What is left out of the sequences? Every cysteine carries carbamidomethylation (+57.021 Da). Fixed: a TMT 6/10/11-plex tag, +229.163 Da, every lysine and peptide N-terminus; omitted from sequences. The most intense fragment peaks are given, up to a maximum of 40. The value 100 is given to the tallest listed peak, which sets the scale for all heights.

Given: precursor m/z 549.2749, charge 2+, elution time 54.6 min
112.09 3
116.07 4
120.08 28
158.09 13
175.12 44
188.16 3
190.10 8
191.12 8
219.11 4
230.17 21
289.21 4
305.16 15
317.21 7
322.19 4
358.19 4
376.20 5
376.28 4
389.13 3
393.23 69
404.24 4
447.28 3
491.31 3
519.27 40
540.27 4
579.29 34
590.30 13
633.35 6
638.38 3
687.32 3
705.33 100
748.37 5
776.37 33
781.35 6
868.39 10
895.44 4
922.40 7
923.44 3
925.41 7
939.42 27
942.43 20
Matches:
* SSDADAFR: 90%
Elemental formula: C43[13C]4H73N12[15N]O17; Calculated monoisotopic mass: 1096.5352 Da; Mass error: +0.1 ppm; Matched intensity: 82%; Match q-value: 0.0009; Observed mass: 1096.535 Da; Residues the ladder does not order: none
Fragment annotation:
112.09 3 R-NH3 immonium
116.07 4 ?
120.08 28 F immonium
158.09 13 y1-NH3
175.12 44 y1
188.16 3 ?
190.10 8 ?
191.12 8 internal AF-CO
219.11 4 internal AF
230.17 21 cleaved tag
289.21 4 a1
305.16 15 y2-NH3
317.21 7 b1
322.19 4 y2
358.19 4 ?
376.20 5 y3-NH3
376.28 4 ?
389.13 3 internal SDAD
393.23 69 y3
404.24 4 b2
447.28 3 ?
491.31 3 ?
519.27 40 b3
540.27 4 p-H2O²⁺
579.29 34 y5
590.30 13 b4
633.35 6 ?
638.38 3 ?
687.32 3 b5-H2O
705.33 100 b5
748.37 5 a6
776.37 33 b6
781.35 6 y7
868.39 10 ?
895.44 4 a7
922.40 7 ?
923.44 3 b7
925.41 7 ?
939.42 27 ?
942.43 20 ?

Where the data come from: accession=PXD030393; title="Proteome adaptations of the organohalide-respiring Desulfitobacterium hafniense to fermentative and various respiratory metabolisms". Taxon: Desulfitobacterium hafniense DCB-2. Conditions of this sample: strain: DCB-2; material: cells; extract: OFF-Gel peptide fraction; fraction: 01. Digestion enzyme: trypsin. These are HCD spectra acquired on Orbitrap Fusion Lumos.